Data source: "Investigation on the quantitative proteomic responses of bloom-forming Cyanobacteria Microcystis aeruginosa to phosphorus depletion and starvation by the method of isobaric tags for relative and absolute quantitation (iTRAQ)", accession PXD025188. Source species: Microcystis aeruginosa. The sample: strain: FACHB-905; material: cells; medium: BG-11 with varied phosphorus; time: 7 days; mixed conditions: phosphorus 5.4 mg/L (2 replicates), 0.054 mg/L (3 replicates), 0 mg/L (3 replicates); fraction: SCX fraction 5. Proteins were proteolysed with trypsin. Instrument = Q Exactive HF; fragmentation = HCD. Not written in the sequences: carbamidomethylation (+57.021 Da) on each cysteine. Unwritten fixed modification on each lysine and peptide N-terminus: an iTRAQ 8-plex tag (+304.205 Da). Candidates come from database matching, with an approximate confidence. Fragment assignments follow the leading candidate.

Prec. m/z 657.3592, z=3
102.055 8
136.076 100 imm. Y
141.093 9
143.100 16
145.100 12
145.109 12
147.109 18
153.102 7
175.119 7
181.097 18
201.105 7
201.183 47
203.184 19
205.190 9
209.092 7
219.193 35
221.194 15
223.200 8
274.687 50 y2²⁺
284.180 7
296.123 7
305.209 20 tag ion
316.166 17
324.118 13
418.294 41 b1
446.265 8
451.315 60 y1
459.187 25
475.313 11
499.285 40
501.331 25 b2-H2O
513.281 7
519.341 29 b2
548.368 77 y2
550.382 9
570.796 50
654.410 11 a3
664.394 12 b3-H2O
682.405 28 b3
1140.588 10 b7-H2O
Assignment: LTYYTPDYTPK
ID confidence: 99%
Elemental formula: C79[13C]14H140N18[15N]2O26
Error: -5.1 ppm
Bonds covered: 5 of 10
Measured neutral mass: 1969.056 Da
Order not shown by the fragments: Y4-T9